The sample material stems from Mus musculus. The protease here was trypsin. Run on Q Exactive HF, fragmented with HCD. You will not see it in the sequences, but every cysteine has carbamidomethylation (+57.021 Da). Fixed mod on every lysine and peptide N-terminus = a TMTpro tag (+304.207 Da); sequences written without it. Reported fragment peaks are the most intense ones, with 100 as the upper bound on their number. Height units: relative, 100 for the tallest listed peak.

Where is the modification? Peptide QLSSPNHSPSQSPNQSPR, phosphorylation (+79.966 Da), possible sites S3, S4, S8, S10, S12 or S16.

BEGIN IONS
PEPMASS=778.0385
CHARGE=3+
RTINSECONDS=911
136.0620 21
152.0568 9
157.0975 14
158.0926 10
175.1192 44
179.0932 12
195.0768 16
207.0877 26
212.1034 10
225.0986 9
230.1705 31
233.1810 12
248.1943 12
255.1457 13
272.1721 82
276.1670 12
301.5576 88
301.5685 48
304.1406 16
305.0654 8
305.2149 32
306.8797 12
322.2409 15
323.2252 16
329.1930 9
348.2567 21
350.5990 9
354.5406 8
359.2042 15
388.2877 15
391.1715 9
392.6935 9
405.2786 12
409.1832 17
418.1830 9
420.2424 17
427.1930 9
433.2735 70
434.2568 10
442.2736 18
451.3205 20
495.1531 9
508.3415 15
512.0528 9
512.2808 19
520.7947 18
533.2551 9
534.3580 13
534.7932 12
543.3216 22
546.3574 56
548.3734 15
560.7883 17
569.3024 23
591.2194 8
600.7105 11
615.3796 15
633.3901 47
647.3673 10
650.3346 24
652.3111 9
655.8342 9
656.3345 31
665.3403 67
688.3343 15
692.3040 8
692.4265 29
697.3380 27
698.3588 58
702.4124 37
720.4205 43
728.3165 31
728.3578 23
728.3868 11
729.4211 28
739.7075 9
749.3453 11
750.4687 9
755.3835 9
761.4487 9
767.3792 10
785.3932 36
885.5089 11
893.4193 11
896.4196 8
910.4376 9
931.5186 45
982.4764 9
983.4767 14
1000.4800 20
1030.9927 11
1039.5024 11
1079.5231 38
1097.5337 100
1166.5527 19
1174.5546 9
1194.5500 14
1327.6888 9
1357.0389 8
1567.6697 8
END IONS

Compatible with y9+ at 1000.4800 and y10+ at 1097.5337: S8. Not compatible: S10. A fit to b7++ at 534.7932, b4+ at 720.4205 and b6+ at 931.5186 is obtained with S8 and not with S4. Modification at S8 explains y7+ at 785.3932, y9+ at 1000.4800 and y10+ at 1097.5337; modification at S12 does not. Answer: S8 (QLSSPNHS[+79.9663]PSQSPNQSPR).

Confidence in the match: 99%
Fragment matches:
| m/z | ion |
|---|---|
| 158.0926 | y1-NH3+ |
| 175.1192 | y1+ |
| 212.1034 | internal PN |
| 255.1457 | y2-NH3+ |
| 272.1721 | y2+ |
| 305.0654 | internal HS[+79.9663] |
| 305.2149 | whole tag |
| 359.2042 | y3+ |
| 405.2786 | a1+ |
| 427.1930 | internal QSPN |
| 433.2735 | b1+ |
| 534.7932 | b7++ |
| 546.3574 | b2+ |
| 569.3024 | b8-H3PO4++ |
| 615.3796 | b3-H2O+ |
| 633.3901 | b3+ |
| 652.3111 | y12-H3PO4++ |
| 692.4265 | a4+ |
| 698.3588 | y6+ |
| 702.4124 | b4-H2O+ |
| 720.4205 | b4+ |
| 767.3792 | y7-H2O+ |
| 785.3932 | y7+ |
| 896.4196 | y8-NH3+ |
| 931.5186 | b6+ |
| 982.4764 | y9-H2O+ |
| 1000.4800 | y9+ |
| 1079.5231 | y10-H2O+ |
| 1097.5337 | y10+ |
| 1166.5527 | y11-H3PO4+ |